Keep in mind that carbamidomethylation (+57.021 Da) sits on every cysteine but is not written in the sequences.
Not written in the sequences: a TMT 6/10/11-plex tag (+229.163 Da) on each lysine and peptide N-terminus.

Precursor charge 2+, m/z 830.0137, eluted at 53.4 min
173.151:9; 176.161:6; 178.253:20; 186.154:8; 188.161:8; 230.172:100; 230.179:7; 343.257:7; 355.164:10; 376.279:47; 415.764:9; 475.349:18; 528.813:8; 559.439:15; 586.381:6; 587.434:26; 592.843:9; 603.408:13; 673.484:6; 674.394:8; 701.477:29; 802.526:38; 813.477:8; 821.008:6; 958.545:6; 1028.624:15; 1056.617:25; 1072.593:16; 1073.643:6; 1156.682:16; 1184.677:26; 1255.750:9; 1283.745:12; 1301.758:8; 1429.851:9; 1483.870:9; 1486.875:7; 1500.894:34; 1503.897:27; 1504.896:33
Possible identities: {"KNEPEQVK": 0.98}
Mass error: +9.5 ppm | Bonds covered: 5 of 7 | Measured neutral mass: 1658.013 Da
Fragment matches:
  230.172 whole tag
  355.164 internal PEQ
  376.279 y1
  475.349 y2
  528.813 b5^2
  559.439 a1
  586.381 y3-NH3
  587.434 b1
  592.843 b6^2
  603.408 y3
  673.484 a2
  701.477 b2
  802.526 a3
  821.008 p-H2O^2
  958.545 y6
  1028.624 a5
  1056.617 b5
  1072.593 y7
  1156.682 a6
  1184.677 b6
  1255.750 a7
  1283.745 b7

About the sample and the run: The biological material was derived from Desulfitobacterium hafniense DCB-2. Desulfitobacterium hafniense strain DCB-2 was grown in six conditions (pyruvate fermentation and five respiratory combinations of electron donors: pyruvate, lactate, H2; and acceptors: fumarate, the organohalide 3-chloro-4-hydroxyphenylacetate) to identify proteins linked to each energy metabolism. Triplicate cultures (18 samples) were split over two TMT10plex sets with a pooled bridge channel, each set fractionated into 12 OFF-Gel fractions. Sample conditions: strain: DCB-2; material: cells; extract: OFF-Gel peptide fraction; fraction: 07. Protein digestion was performed with trypsin. Recorded with HCD fragmentation (instrument: Orbitrap Fusion Lumos).